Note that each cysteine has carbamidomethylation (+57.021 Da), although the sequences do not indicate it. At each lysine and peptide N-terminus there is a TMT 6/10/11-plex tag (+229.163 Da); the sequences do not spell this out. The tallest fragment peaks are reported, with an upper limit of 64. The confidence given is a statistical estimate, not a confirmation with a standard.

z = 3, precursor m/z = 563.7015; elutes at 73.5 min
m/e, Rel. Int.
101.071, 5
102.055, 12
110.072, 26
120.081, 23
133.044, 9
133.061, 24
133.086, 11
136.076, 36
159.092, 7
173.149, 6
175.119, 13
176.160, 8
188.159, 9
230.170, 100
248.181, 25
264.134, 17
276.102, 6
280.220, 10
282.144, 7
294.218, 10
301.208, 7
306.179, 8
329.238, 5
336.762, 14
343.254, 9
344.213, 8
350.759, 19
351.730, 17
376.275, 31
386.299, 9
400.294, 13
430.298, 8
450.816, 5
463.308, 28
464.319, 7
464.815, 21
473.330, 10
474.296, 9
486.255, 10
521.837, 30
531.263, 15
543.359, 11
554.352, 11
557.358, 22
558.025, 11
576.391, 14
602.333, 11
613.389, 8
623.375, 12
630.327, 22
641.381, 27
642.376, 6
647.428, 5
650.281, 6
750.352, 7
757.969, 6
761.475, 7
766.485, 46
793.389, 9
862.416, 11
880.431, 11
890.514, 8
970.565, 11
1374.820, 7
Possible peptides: {"KLVENALSK": "very strong"}
Molecular formula: C68[13C]12H140N15[15N]3O20 | Precursor error: +1.3 ppm | Bond coverage: 8 of 8 | Specificity: one end was not made by the enzyme | Residues whose order the peaks leave open: none
Explained peaks: y1 (376.275), y2 (463.308), y3 (576.391), y4 (647.428), y5 (761.475), y6 (890.514), b1++ (294.218), b2++ (350.759), b3++ (400.294), b4++ (464.815), b5++ (521.837), b6++ (557.358), prec-NH3+++ (558.025), Imm-E (102.055), cleaved tag (230.170)

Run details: Species of origin: Equus caballus. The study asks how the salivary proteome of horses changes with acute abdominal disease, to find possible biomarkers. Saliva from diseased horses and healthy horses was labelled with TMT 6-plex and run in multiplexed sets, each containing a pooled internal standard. The peptides result from digestion with trypsin. Data acquired on Q Exactive Plus.